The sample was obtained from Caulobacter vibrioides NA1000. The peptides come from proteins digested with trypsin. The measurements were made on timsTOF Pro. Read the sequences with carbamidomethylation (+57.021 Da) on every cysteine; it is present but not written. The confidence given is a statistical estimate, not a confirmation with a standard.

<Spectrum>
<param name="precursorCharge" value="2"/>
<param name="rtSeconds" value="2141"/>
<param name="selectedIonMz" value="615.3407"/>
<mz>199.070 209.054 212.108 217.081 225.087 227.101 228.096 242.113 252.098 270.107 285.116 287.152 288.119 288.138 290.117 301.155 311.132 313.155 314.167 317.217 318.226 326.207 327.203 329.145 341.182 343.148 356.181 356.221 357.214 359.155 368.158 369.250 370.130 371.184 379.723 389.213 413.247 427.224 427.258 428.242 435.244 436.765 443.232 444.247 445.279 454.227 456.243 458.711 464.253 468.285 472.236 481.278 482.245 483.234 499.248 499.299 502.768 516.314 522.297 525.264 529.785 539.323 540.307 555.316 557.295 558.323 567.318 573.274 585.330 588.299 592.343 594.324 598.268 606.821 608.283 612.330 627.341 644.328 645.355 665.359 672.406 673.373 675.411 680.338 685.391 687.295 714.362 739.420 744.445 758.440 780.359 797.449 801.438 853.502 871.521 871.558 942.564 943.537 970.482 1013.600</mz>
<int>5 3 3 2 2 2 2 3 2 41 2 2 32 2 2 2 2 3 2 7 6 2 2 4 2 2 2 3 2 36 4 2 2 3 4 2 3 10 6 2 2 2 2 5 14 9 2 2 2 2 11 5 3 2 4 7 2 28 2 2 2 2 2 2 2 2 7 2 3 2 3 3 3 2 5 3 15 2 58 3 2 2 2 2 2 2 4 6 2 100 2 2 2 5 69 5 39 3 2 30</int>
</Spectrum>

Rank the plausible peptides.
DTAALLEAQGLK (confidence 99%)

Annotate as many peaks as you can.
b2-H2O 199.070
b2 217.081
b3-H2O 270.107
b3 288.119
internal-EAQ-H2O 311.132
y3 317.217
internal-EAQ 329.145
internal-TAAL 357.214
b4 359.155
internal-AALL 369.250
y7 2+ 379.723
y8-H2O 2+ 427.258
a5 444.247
y4 445.279
b5-H2O 454.227
b5 472.236
y5 516.314
b6-H2O 567.318
b6 585.330
parent-NH3 2+ 606.821
y6-H2O 627.341
y6 645.355
b7 714.362
y7 758.440
y8 871.521
y9 942.564
b10 970.482
y10 1013.600

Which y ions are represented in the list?
y3, y4, y5, y6, y7, y8, y9 and y10.

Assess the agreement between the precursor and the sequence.
The calculated m/z comes out at 615.3404, for an error of +0.4 ppm.

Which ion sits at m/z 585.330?
The signal at m/z 585.330 corresponds to b6, namely the first 6 residues (DTAALL), charge 1+.

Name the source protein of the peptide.
ferredoxin--NADP(+) reductase (CCNA_03314, A0A0H3CCT2), residues 281 to 292.